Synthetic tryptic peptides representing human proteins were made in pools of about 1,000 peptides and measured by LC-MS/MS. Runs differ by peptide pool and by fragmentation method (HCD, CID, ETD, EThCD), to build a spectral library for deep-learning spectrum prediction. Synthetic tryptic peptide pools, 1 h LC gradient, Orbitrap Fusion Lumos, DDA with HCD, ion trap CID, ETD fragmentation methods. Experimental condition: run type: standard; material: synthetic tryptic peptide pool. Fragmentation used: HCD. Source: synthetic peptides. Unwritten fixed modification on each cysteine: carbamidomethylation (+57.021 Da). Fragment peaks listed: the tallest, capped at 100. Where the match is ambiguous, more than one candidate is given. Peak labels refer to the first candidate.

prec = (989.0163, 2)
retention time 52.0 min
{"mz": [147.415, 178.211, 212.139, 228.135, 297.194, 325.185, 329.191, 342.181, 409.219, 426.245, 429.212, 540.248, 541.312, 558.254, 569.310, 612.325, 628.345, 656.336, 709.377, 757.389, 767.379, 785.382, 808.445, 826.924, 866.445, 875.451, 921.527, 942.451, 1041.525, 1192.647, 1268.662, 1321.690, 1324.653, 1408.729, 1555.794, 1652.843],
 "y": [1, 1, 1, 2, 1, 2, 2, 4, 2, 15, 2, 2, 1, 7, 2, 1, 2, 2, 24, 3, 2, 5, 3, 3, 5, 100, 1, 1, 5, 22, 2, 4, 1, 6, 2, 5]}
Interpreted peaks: y3 +PGR at 329.191 | y4 +P at 426.245 | y5 +W at 612.325 | y6 +P at 709.377 | y7 +V at 808.445 | y8 +L at 921.527 | y11 +PSS at 1192.647 | y12 +E at 1321.690 | y13 +S at 1408.729 | y14 +F at 1555.794 | y15 +P at 1652.843 | y15++ at 826.924 | y16++ +P at 875.451 | b3 +GGL at 228.135 | b4 +P at 325.185 | b6 +PF at 569.310 | b7 +S at 656.336 | b8 +E at 785.382 | b13 at 1268.662 | y4-NH3 at 409.219 | y16-H2O++ at 866.445 | a4 at 297.194 | a6 at 541.312 | a7 at 628.345 | a8 at 757.389 | internal PPF at 342.181 | internal PPFS at 429.212 | internal PPFSE at 558.254
Call: GGLPPFSEPSSLVPWPPGR
Probability: 99%
PTMs: none | Theoretical neutral mass: 1976.0156 Da | Mass error: +1.2 ppm | Share of listed intensity explained: 94% | Bonds covered: 12 of 18 | Measured neutral mass: 1976.018 Da